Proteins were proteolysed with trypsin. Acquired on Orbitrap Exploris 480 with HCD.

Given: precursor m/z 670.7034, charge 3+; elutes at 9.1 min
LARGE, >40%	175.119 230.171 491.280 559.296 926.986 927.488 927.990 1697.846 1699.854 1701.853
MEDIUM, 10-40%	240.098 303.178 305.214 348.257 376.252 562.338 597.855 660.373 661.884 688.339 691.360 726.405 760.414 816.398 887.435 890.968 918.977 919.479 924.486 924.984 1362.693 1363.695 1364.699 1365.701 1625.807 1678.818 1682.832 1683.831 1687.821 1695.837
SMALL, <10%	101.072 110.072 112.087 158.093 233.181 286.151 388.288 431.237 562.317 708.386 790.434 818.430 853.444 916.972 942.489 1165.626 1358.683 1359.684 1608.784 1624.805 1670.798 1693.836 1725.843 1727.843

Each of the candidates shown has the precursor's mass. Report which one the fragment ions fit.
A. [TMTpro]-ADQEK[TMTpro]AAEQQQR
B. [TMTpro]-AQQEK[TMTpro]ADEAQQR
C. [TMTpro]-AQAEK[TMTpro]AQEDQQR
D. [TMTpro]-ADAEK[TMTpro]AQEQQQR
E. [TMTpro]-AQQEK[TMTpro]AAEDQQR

D, sequence [TMTpro]-ADAEK[TMTpro]AQEQQQR. The number of matched b and y ions is 11 for A, 5 for B, 5 for C, 18 for D and 5 for E.

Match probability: 99%
Annotated peaks:
- 101.072: Imm-Q
- 112.087: Imm-R-NH3
- 158.093: y(1)-NH3+
- 175.119: y(1)+
- 286.151: y(2)-NH3+
- 303.178: y(2)+
- 305.214: whole tag
- 348.257: a(1)+
- 376.252: b(1)+
- 431.237: y(3)+
- 491.280: b(2)+
- 559.296: y(4)+
- 562.317: b(3)+
- 562.338: b(5)++
- 597.855: b(6)++
- 660.373: y(8)++
- 661.884: b(7)++
- 688.339: y(5)+
- 691.360: b(4)+
- 726.405: b(8)++
- 760.414: y(10)++
- 790.434: b(9)++
- 816.398: y(6)+
- 887.435: y(7)+